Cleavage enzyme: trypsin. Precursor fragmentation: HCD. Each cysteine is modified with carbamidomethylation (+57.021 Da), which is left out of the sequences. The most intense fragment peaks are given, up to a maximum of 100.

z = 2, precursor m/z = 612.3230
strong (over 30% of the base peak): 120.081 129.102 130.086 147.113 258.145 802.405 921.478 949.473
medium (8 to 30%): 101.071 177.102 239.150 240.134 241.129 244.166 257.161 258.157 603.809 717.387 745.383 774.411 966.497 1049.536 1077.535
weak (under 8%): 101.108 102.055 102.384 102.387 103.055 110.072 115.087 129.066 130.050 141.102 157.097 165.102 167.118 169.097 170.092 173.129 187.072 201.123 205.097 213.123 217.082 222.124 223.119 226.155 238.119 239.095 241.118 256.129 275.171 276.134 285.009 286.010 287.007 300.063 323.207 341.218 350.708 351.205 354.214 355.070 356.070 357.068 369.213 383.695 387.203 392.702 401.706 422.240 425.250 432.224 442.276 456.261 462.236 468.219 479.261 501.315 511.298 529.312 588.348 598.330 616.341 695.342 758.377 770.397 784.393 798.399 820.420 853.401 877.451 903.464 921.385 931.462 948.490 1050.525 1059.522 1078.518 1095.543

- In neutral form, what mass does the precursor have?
  The expression (m/z − 1.00728) × 2 evaluates to 1222.631 Da.

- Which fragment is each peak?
  * 101.071 = Imm-Q
* 101.108 = Imm-K
* 102.055 = Imm-E
* 120.081 = Imm-F
* 129.102 = y1-H2O
* 130.086 = y1-NH3
* 147.113 = y1
* 177.102 = int GF-CO
* 187.072 = int EG
* 205.097 = int GF
* 217.082 = int SE
* 241.129 = b2-NH3
* 257.161 = y2-H2O
* 258.145 = y2-NH3
* 258.157 = b2
* 275.171 = y2
* 276.134 = int FQ
* 354.214 = b3-NH3
* 392.702 = b8-H2O++
* 401.706 = b8++
* 422.240 = y3
* 425.250 = b4-NH3
* 442.276 = b4
* 462.236 = y4-NH3
* 479.261 = y4
* 501.315 = a5
* 511.298 = b5-H2O
* 529.312 = b5
* 588.348 = a6
* 598.330 = b6-H2O
* 603.809 = prec-NH3++
* 616.341 = b6
* 695.342 = y6
* 717.387 = a7
* 745.383 = b7
* 774.411 = a8
* 784.393 = b8-H2O
* 802.405 = b8
* 853.401 = y8
* 921.478 = a9
* 931.462 = b9-H2O
* 949.473 = b9
* 966.497 = y9
* 1049.536 = a10
* 1059.522 = b10-H2O
* 1077.535 = b10

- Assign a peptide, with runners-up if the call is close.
  TRLASSEGFQK
Estimated confidence: near certain, 99%

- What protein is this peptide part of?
  Cingulin (Cgn, P59242), residues 1020 to 1030.

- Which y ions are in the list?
  y1, y2, y3, y4, y6, y8 and y9.

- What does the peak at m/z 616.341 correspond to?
  The peak at m/z 616.341 is the ion b6, which here means the first 6 residues (TRLASS), charge 1+.

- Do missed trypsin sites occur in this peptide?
  The count is 1, after R2.